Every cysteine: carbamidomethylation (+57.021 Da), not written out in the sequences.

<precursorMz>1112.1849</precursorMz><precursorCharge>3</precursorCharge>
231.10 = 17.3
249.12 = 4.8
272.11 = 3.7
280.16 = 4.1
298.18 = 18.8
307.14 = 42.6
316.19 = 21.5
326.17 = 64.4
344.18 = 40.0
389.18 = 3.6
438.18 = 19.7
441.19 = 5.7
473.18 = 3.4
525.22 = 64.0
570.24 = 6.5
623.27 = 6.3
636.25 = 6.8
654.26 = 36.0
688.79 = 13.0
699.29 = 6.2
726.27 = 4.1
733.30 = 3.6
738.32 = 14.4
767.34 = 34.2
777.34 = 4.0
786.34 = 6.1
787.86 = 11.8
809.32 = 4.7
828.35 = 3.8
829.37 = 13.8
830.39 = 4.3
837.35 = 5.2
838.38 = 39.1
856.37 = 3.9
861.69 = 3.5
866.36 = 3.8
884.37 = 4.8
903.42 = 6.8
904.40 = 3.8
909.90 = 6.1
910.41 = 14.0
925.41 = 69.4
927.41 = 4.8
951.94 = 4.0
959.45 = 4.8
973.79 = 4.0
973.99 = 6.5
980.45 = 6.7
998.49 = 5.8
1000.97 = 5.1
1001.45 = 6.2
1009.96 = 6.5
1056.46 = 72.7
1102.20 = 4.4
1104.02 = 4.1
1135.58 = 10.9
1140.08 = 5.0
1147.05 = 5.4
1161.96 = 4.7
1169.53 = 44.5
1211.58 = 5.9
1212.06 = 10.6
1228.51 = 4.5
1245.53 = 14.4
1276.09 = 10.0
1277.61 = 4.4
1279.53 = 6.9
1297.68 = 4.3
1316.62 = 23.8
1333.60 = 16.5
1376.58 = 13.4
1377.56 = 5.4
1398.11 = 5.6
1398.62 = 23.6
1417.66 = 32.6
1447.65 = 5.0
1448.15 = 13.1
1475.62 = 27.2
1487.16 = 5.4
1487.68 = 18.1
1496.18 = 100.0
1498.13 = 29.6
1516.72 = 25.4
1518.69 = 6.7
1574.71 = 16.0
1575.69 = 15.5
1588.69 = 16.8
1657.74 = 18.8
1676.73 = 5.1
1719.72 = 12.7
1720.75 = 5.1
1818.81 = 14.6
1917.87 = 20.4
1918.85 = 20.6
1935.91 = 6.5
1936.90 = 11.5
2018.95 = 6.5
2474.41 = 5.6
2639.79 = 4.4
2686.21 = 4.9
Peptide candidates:
#1 [Acetyl]-STLPVEDEESSESRMVVTFLMSALESMCK, probability 0.99
Chemical formula: C139H228N34O52S4 | Calculated mass: 3333.5125 Da | Precursor mass error: +6.1 ppm | Bonds covered: 22 of 28 | Protein: General transcription factor II-I (GTF2I, P78347) | Residues: 7-35 | Observed mass: 3333.533 Da
Peak labels: 231.10 b2 | 249.12 internal-TF | 307.14 y2 | 316.19 a3 | 326.17 b3-H2O | 344.18 b3 | 438.18 y3 | 525.22 y4 | 570.24 internal-PVEDE | 636.25 y5-H2O | 654.26 y5 | 699.29 internal-PVEDEE | 767.34 y6 | 786.34 b14-NH3^2 | 838.38 y7 | 909.90 b16^2 | 925.41 y8 | 959.45 b17^2 | 1000.97 b18-H2O^2 | 1001.45 b18-NH3^2 | 1009.96 b18^2 | 1056.46 y9 | 1147.05 y20^2 | 1169.53 y10 | 1211.58 y21^2 | 1276.09 y22^2 | 1316.62 y11 | 1333.60 y23^2 | 1398.11 y24^2 | 1417.66 y12 | 1447.65 y25^2 | 1448.15 y25^2 M+1 | 1487.16 y26-H2O^2 | 1487.68 y26-NH3^2 | 1496.18 y26^2 | 1516.72 y13 | 1588.69 b14 | 1719.72 b15 | 1818.81 b16 | 1917.87 b17 | 2018.95 b18

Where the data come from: Sample origin: Homo sapiens. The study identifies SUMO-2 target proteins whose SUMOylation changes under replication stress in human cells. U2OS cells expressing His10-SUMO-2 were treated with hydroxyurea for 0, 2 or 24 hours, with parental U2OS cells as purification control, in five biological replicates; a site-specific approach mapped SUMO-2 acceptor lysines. Recorded for this sample: strain: U2OS; treatment: untreated; time: 0 h; extract: His10-SUMO-2 conjugate purification (denaturing). Fragmentation used: HCD.